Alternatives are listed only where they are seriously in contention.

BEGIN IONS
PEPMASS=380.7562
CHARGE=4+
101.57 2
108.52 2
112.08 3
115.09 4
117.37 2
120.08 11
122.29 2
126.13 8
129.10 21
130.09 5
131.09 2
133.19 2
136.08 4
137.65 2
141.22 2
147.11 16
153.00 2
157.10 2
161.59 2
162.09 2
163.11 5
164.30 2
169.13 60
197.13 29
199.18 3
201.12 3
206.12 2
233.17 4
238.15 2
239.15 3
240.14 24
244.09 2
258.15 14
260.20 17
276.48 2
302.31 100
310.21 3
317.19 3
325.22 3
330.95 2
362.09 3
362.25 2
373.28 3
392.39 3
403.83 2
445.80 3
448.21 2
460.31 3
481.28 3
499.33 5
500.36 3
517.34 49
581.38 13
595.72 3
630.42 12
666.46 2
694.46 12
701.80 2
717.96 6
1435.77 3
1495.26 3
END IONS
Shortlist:
  KQKPVPVLLGSLLK | 99%
Chemical formula: C72H130N18O17; Theoretical neutral mass: 1518.9861 Da; Error: +6.3 ppm; Backbone bonds with an ion: 7 of 13; Residues the ladder does not order: K1-V5, P6-L8
Explained peaks: y1-H2O (129.10); y1-NH3 (130.09); y1 (147.11); b2-H2O (239.15); b2-NH3 (240.14); internal-LGS (258.15); y2 (260.20); internal-PVL (310.21); internal-KPV (325.22); y3 (373.28); b8²⁺ (445.80); y4 (460.31); y5-H2O (499.33); y5 (517.34); b5 (581.38); y6 (630.42)

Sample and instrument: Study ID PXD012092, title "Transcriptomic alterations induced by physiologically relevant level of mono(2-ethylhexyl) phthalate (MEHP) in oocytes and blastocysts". Sample species: Bos taurus. Recorded for this sample: material: in vitro matured oocytes (pool of 200). Cleavage enzyme: trypsin. The instrument used was Q Exactive.